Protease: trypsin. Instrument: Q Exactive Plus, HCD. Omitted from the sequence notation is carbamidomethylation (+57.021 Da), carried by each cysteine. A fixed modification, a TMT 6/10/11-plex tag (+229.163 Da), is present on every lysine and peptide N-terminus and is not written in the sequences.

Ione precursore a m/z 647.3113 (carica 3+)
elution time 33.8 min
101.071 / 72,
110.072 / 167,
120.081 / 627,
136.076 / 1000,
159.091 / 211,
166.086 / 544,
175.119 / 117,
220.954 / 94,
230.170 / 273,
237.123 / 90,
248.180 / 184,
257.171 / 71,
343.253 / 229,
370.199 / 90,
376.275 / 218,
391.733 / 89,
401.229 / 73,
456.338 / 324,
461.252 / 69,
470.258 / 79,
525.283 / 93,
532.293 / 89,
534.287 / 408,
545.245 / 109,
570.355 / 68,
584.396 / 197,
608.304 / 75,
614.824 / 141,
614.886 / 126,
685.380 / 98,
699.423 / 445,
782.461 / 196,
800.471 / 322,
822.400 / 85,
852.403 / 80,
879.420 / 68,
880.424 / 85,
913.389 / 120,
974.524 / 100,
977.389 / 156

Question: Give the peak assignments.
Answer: 101.071 [immonium Q]; 110.072 [immonium H]; 120.081 [immonium F]; 136.076 [immonium Y]; 166.086 [y1]; 230.170 [tag ion]; 237.123 [y2]; 343.253 [b1]; 456.338 [b2]; 545.245 [y6]; 584.396 [b3]; 699.423 [b4]; 782.461 [b5-H2O]; 800.471 [b5]; 852.403 [b15^2+]; 913.389 [y11-CH4SO]; 977.389 [y11]

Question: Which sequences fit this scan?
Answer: IIQDTYGGM(ox)GNHGGGAF
Chance of being right: 99%

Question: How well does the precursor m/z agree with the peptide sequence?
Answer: m/z calculated: 647.3105. Resulting error: +1.2 ppm.

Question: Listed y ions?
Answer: y1, y2, y6 and y11.

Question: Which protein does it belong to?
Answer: S-adenosylmethionine synthase (metK, A0A6P1ZJX8), residues 251 to 267.